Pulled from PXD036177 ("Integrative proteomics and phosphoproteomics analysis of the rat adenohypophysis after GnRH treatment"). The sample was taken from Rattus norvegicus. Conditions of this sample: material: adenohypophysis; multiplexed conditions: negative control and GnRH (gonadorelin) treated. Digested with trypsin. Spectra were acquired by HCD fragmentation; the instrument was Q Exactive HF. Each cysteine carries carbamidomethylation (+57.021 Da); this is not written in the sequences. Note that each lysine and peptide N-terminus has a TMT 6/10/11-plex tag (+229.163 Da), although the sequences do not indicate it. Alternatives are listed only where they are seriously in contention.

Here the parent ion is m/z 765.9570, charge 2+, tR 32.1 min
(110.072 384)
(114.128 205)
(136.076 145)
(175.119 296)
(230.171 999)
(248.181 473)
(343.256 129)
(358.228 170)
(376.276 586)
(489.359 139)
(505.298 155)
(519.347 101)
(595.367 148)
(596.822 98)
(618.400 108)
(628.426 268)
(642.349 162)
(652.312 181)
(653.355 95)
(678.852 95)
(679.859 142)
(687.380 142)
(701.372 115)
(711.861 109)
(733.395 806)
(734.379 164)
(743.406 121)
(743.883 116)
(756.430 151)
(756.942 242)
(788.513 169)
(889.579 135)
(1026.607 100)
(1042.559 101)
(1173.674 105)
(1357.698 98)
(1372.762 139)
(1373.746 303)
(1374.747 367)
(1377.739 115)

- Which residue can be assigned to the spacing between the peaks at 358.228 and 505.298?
  With a residue mass of 147.068, phenylalanine (F) matches the gap of 147.070.

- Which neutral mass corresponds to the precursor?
  M = (m/z − 1.00728) × 2 = 1529.899 Da.

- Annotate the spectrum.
  - y1 +K, 376.28
- y2 +I, 489.36
- y3 +E, 618.40
- y5 +GI, 788.51
- y7 +HT, 1026.61
- y8 +F, 1173.67
- b1 +Q, 358.23
- b2 +F, 505.30
- b3 +H, 642.35
- b4 +T, 743.41
- b7 +GIE, 1042.56
- prec-H2O 2+, 756.94
- imm(H), 110.07
- tag ion, 230.17

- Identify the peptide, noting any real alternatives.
  QFHTGIEIK (very strong)

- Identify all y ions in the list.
  y1, y2, y3, y5, y7 and y8.

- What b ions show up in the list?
  b1, b2, b3, b4 and b7.

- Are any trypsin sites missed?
  None were missed.

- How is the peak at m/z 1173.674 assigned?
  The peak at m/z 1173.674 is assigned to y8, which represents the last 8 residues (FHTGIEIK), charge 1+.